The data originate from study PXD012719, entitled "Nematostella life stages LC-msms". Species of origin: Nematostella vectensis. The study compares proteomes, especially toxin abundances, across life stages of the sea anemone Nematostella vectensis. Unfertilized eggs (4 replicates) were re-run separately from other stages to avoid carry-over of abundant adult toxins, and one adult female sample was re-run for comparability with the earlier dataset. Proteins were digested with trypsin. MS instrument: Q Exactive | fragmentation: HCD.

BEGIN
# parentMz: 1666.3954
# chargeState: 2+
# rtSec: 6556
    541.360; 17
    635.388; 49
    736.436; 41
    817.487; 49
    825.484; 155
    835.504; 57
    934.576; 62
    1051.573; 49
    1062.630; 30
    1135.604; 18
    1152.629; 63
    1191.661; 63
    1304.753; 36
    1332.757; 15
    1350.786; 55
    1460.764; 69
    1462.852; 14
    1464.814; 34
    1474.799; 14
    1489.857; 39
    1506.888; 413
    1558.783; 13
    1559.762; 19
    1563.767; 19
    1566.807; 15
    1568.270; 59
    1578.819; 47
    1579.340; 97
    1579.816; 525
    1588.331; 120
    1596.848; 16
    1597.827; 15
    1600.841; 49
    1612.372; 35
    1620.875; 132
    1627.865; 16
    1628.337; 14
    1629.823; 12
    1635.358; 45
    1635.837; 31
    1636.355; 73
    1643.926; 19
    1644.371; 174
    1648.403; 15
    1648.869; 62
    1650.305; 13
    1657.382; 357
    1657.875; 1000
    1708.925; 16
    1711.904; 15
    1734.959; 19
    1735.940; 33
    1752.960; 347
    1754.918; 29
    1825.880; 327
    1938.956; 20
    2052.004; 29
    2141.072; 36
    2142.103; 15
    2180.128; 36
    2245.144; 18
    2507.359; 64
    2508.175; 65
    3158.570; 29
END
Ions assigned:
  541.360 y4
  825.484 y6 +HF
  1051.573 y8 +PE
  1152.629 y9 +T
  1506.888 y12 +LLK
  1752.960 y14 +MD
  2141.072 y17 +LC[+57.0215]D
  635.388 b6
  736.436 b7 +T
  835.504 b8 +V
  934.576 b9 +V
  1062.630 b10 +Q
  1191.661 b11 +E
  1304.753 b12 +L
  1579.816 b14 +C[+57.0215]D
  1825.880 b16 +MD
  1938.956 b17 +L
  2180.128 b19 +LK
  1579.340 b27^2+
  1135.604 y9-NH3
  1489.857 y12-NH3
  1734.959 y14-H2O
  1735.940 y14-NH3
  817.487 b8-H2O
  1657.382 precursor-H2O^2+
  1657.875 precursor-NH3^2+
Candidates: {"VTLAHLTVVQELC[+57.0215]DMDLLKTPEHFPIRR": "90%"}
Molecular formula: C148H243N41O42S2
Monoisotopic mass: 3330.7581 Da
Precursor mass error: +5.5 ppm
Share of listed intensity explained: 72%
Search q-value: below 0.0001
From protein: Vitellogenin (NEMVEDRAFT_v1g205229, A7S177)
Position in protein: 487-514
Stretches of unproven order: V1-L6, C13-D14, M15-D16, L18-K19, P21-E22, H23-F24, P25-R27